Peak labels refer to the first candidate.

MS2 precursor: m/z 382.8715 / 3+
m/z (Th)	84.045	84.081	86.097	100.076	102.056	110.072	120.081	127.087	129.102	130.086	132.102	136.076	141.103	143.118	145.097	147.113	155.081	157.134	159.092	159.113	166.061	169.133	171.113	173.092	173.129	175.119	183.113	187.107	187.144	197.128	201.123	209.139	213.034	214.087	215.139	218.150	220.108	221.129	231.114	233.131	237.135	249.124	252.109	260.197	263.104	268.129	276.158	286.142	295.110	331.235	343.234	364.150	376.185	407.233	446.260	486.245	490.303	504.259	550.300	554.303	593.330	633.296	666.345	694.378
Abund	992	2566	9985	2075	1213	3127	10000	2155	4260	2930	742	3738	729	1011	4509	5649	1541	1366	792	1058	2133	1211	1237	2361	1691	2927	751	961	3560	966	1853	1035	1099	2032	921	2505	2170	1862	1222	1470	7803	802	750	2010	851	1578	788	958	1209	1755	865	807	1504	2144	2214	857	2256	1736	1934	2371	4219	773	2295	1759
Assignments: 147.11 (y1), 260.20 (y2), 407.23 (y3), 554.30 (y4), 237.14 (b2), 129.10 (y1-H2O), 130.09 (y1-NH3), 343.23 (y3-CH4SO), 490.30 (y4-CH4SO), 504.26 (b5-H2O), 209.14 (a2), 268.13 (int(PTS-H2O)), 286.14 (int(PTS)), 84.08 (Imm-K-NH3), 86.10 (Imm-L/I), 110.07 (Imm-H), 120.08 (Imm-F)
Call: VHPTSAFM(ox)IK, 99%
Modifications: oxidation on M8
Molecular formula: C52H83N13O14S
Calculated mass: 1145.5903 Da
Error: +2.1 ppm
Share of listed intensity explained: 44%
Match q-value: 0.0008
Protein: J domain-containing protein (dnj-9, P91243)
Location: 135-144
Taxon: Caenorhabditis elegans
Order not shown by the fragments: V1-H2, P3-A6

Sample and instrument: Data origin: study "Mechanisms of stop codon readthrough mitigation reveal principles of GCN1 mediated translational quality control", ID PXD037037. Organisms in this study: Caenorhabditis elegans and Homo sapiens. enzyme=trypsin. Fragmentation: HCD; instrument: Q Exactive HF.